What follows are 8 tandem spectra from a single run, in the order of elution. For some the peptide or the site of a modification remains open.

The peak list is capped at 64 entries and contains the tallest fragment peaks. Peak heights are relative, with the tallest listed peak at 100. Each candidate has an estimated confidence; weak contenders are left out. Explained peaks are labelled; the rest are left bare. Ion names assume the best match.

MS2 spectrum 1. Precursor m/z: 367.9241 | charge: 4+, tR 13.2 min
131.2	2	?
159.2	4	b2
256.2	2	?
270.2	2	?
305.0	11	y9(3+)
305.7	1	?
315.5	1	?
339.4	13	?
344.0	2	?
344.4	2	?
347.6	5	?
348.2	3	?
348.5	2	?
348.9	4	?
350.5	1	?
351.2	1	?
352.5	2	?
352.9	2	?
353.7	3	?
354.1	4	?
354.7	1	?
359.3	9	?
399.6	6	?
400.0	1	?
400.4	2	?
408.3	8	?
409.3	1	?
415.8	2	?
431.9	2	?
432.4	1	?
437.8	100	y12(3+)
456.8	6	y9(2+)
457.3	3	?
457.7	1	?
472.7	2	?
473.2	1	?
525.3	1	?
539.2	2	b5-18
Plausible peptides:
  GTNFHPGHNVGM(+15.99)GK: high
Error: -0.3 ppm
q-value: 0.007
Neutral mass: 1467.667 Da

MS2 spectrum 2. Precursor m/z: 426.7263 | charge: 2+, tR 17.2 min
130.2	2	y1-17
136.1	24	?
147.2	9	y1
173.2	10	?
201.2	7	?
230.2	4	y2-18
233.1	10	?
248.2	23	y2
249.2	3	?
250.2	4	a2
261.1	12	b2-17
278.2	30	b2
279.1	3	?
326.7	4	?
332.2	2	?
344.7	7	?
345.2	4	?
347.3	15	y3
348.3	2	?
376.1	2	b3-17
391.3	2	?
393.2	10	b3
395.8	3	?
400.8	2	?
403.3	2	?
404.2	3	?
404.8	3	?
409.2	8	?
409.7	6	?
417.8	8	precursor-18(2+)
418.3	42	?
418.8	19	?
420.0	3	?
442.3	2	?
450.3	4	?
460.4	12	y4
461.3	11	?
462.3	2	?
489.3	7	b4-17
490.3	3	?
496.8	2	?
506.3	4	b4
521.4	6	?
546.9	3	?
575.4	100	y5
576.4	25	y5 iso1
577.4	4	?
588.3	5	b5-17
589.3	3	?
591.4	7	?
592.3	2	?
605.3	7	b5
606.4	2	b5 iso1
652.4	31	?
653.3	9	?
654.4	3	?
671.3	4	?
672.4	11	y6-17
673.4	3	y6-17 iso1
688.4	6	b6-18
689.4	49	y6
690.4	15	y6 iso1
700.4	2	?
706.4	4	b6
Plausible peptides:
  YNDLVTK: very high
Error: -1.0 ppm
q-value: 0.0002
Neutral mass: 851.438 Da

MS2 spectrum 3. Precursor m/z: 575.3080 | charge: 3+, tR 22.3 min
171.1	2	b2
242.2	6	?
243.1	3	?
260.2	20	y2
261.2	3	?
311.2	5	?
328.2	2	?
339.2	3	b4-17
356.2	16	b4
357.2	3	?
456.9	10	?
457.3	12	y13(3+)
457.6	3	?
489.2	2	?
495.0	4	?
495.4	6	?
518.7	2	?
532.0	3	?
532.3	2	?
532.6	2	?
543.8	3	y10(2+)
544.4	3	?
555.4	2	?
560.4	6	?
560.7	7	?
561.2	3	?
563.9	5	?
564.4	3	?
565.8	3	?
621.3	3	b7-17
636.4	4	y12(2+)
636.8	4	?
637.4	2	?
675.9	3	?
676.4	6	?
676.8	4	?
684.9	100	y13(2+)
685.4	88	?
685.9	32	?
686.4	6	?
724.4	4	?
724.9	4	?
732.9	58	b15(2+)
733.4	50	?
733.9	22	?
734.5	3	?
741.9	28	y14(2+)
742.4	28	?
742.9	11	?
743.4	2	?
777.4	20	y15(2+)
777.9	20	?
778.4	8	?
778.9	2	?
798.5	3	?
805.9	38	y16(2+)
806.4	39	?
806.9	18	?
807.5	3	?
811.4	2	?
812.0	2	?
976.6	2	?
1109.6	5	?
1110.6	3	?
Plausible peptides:
  IGANPNANGGVIRDDLK: high
Error: +0.5 ppm
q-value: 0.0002
Neutral mass: 1722.902 Da

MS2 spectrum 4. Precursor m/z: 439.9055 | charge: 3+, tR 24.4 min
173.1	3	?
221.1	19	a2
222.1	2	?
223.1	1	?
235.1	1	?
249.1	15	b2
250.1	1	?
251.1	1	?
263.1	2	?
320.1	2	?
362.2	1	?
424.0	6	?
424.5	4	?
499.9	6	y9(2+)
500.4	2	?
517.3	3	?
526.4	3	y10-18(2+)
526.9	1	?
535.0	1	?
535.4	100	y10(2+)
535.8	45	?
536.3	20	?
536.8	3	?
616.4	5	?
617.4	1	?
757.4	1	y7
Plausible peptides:
  C[+45.9877]VALKPTDGLVR: high
Neutral mass: 1316.695 Da

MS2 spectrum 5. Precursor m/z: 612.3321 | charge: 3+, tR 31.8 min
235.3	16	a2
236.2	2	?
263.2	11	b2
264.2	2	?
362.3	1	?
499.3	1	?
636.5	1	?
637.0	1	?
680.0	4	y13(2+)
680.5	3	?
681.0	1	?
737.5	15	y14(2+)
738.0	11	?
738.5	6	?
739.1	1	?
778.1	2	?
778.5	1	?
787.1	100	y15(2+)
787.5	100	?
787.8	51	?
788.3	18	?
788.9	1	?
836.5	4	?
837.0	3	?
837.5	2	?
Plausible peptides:
  YVVDSGEALLDGKDILK: high
Error: +1.1 ppm
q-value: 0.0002
Neutral mass: 1833.974 Da

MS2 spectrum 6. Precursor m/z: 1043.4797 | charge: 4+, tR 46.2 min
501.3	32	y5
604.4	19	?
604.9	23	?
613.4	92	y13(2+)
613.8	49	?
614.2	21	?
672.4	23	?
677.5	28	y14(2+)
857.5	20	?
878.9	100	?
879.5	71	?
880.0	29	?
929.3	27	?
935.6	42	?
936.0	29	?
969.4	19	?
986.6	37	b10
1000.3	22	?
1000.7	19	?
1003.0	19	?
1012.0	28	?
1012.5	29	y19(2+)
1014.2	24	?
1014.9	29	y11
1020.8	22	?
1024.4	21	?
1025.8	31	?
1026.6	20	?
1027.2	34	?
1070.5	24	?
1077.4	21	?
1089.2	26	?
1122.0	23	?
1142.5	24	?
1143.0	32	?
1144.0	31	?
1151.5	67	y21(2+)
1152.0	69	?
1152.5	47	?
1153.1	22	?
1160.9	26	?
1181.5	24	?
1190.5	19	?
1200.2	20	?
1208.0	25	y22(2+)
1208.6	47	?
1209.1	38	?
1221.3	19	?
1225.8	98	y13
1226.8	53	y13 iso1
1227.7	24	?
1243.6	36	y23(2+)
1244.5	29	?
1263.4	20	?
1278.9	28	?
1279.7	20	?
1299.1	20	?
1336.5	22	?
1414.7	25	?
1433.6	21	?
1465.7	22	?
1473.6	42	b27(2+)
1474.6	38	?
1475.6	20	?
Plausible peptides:
  LVMLDSANAAAEQAATQALYDC[+45.9877]C[+45.9877]NEEQPNGTGQAVLAGLK: low
Neutral mass: 4169.890 Da

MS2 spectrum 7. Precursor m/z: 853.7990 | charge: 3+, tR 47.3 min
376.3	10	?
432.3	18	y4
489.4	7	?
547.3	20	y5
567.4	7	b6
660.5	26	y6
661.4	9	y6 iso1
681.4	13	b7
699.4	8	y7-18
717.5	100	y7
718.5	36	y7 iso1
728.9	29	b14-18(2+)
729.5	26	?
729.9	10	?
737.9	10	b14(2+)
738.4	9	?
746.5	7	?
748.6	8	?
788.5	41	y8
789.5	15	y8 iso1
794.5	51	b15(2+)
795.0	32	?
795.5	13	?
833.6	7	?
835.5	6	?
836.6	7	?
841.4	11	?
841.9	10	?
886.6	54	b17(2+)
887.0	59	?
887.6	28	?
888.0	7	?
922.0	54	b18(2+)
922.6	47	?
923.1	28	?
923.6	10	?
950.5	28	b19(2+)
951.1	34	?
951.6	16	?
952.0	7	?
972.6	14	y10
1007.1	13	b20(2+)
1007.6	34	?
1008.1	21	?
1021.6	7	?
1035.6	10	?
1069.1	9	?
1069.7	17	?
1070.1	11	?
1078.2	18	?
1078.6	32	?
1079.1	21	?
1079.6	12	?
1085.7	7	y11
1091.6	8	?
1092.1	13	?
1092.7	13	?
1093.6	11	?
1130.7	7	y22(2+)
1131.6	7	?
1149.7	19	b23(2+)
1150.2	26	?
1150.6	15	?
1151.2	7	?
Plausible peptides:
  ALDPVANPYLAYSVLLAAGLDGIDK: high
Error: +4.7 ppm
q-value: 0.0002
Neutral mass: 2558.375 Da

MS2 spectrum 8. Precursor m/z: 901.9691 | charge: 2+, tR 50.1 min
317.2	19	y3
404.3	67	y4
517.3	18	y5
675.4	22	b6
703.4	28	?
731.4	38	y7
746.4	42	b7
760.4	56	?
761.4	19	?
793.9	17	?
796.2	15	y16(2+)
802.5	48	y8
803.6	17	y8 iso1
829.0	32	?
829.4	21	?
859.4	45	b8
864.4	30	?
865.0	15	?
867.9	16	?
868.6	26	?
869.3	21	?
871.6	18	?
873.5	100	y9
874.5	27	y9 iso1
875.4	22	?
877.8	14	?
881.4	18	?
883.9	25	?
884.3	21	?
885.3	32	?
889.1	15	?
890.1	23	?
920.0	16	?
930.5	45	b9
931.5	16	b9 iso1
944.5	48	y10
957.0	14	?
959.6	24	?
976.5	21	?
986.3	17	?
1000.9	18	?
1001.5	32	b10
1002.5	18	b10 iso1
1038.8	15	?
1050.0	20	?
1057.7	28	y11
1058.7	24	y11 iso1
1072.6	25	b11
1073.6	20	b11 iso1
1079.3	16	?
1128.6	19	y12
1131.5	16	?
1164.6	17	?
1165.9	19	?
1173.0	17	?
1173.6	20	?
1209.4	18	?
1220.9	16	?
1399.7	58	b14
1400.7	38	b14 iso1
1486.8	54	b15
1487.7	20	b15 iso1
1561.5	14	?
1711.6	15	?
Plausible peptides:
  (-17.03)-QTLYDAALAAADVLSAAR: very high
Error: +1.5 ppm
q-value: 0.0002
Neutral mass: 1801.924 Da

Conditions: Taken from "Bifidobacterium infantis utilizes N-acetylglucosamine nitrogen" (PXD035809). The study covers Bifidobacterium longum subsp. infantis and Bifidobacterium longum subsp. infantis ATCC 15697 = JCM 1222 = DSM 20088. Sample details: strain: ATCC 15697 (UMA 272); material: cells; medium: modified MRS with L-cysteine 0.03% only; time: mid-exponential phase. The sample was digested using trypsin. The instrument used was Orbitrap Fusion. Fragment m/z values are accurate only to about 0.5.